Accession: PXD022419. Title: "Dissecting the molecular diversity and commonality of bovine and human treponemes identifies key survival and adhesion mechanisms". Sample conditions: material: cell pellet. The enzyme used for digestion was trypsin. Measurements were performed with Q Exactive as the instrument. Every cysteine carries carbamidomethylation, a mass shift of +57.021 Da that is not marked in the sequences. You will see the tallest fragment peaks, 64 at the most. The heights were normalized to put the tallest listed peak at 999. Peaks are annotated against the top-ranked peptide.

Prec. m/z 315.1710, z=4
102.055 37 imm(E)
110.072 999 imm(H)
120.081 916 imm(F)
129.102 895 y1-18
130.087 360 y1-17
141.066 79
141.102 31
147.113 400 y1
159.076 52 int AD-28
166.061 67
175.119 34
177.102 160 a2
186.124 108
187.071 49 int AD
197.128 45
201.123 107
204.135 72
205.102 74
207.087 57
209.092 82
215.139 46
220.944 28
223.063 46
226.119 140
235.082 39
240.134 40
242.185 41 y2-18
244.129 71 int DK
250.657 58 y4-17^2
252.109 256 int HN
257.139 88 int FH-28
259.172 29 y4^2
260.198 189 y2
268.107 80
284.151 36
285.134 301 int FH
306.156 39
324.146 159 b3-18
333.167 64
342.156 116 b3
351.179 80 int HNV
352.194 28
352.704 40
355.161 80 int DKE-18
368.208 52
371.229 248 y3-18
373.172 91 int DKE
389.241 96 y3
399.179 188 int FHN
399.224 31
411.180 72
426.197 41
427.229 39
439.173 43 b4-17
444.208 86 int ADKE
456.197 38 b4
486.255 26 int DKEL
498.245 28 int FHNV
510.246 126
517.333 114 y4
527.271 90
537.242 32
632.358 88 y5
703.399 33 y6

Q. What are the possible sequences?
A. GFHNVADKELK
ID confidence: near certain, 99%